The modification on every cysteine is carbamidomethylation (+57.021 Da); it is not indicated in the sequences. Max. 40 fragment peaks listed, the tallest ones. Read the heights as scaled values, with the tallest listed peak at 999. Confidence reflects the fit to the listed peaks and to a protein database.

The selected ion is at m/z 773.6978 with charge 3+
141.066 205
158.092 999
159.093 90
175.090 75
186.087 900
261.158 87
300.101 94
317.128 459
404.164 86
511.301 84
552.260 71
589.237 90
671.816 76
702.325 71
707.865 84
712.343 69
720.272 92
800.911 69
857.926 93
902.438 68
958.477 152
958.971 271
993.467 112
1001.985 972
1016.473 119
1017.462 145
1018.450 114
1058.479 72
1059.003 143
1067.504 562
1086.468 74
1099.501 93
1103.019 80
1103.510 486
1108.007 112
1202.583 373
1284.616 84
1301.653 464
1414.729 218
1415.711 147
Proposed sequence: NAMSSNNWIVVSNEFDHLNK, probability 0.99
Modifications: none
Molecular formula: C100H151N29O33S
Calculated mass: 2318.0750 Da
Intensity explained: 87%
Protein match: Eukaryotic translation initiation factor 3 subunit C (nip1, O14164)
Position in protein: 192-211
Taxon: Schizosaccharomyces pombe
Observed mass: 2318.072 Da
Fragment annotation:
141.066 205 n/a
158.092 999 a2
159.093 90 imm(W)
175.090 75 n/a
186.087 900 b2
261.158 87 y2
300.101 94 b3-NH3
317.128 459 b3
404.164 86 b4
511.301 84 y4
552.260 71 y9^2+
589.237 90 n/a
671.816 76 n/a
702.325 71 n/a
707.865 84 y12^2+
712.343 69 n/a
720.272 92 n/a
800.911 69 y13^2+
857.926 93 y14^2+
902.438 68 y7
958.477 152 y16^2+
958.971 271 y16^2+ isotope
993.467 112 y17-NH3^2+
1001.985 972 y17^2+
1016.473 119 y8
1017.462 145 n/a
1018.450 114 b9
1058.479 72 n/a
1059.003 143 y18-NH3^2+
1067.504 562 y18^2+
1086.468 74 y9-NH3
1099.501 93 b10-H2O
1103.019 80 y19^2+
1103.510 486 y9
1108.007 112 n/a
1202.583 373 y10
1284.616 84 y11-NH3
1301.653 464 y11
1414.729 218 y12
1415.711 147 n/a

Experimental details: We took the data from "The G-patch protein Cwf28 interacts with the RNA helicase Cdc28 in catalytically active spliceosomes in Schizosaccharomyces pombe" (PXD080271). Sample source (organism): Schizosaccharomyces pombe. Conditions of this sample: strain: h- cwf28-TAP::KanMX4; genotype: Cwf28 C-terminally TAP-tagged; material: tandem affinity purification eluate from cells; treatment: bait: Cwf28-TAP; medium: YE + 5S, 32 °C; extract: tandem affinity purification, tryptic digest. Enzyme used for proteolysis: trypsin. Which instrument and fragmentation? LTQ Orbitrap Elite and HCD.